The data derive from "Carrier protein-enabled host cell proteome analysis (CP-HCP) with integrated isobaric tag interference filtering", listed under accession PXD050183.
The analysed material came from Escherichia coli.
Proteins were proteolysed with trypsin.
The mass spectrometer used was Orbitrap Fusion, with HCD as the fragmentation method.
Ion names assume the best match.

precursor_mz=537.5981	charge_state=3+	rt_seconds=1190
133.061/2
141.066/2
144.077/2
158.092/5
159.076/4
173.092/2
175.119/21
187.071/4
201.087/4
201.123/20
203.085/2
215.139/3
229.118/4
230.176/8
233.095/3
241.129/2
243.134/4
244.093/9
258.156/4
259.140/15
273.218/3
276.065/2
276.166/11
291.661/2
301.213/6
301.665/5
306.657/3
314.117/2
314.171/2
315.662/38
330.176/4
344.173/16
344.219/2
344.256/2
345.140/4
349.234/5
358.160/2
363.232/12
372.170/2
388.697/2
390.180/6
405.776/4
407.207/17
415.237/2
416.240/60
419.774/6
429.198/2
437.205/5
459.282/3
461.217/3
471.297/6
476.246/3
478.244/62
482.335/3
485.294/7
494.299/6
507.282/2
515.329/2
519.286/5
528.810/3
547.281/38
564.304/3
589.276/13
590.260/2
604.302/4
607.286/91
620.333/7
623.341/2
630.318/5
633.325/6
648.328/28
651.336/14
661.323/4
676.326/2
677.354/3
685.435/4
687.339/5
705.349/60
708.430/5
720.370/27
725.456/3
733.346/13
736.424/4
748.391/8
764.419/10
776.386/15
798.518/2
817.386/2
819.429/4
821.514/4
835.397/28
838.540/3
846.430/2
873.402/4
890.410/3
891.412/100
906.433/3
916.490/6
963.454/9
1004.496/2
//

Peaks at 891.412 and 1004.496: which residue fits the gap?
That is a gap of 113.084, so it matches leucine or isoleucine (L/I) (residue mass 113.084).

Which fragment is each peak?
175.119 -> y1 +R | 276.166 -> y2 +T | 407.207 -> y3 +M | 478.244 -> y4 +A | 607.286 -> y5 +E | 720.370 -> y6 +I | 835.397 -> y7 +D | 906.433 -> y8 +A | 963.454 -> y9 +G | 648.328 -> b4 | 705.349 -> b5 +G | 776.386 -> b6 +A | 891.412 -> b7 +D | 1004.496 -> b8 +I | 158.092 -> y1-NH3 | 258.156 -> y2-H2O | 259.140 -> y2-NH3 | 390.180 -> y3-NH3 | 461.217 -> y4-NH3 | 589.276 -> y5-H2O | 590.260 -> y5-NH3 | 817.386 -> y7-H2O | 630.318 -> b4-H2O | 687.339 -> b5-H2O | 873.402 -> b7-H2O | 141.066 -> internal TG-H2O | 159.076 -> internal TG | 173.092 -> internal EA-CO | 187.071 -> internal AD | 201.087 -> internal EA | 201.123 -> internal DI-CO | 203.085 -> internal AM | 215.139 -> internal IE-CO | 229.118 -> internal DI | 233.095 -> internal MT | 243.134 -> internal IE | 244.093 -> internal GAD | 314.171 -> internal IEA | 345.140 -> internal TGAD | 358.160 -> internal DIE | 429.198 -> internal ADIE

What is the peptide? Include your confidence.
- (+229.16)-ADMTGADIEAMTR (99%)

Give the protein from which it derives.
Large ribosomal subunit protein uL11 (rplK, P0A7J9), residues 115 to 127.

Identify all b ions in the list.
b4, b5, b6, b7 and b8.

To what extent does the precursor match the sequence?
The m/z calculates to 537.5954, so the error is +5.1 ppm.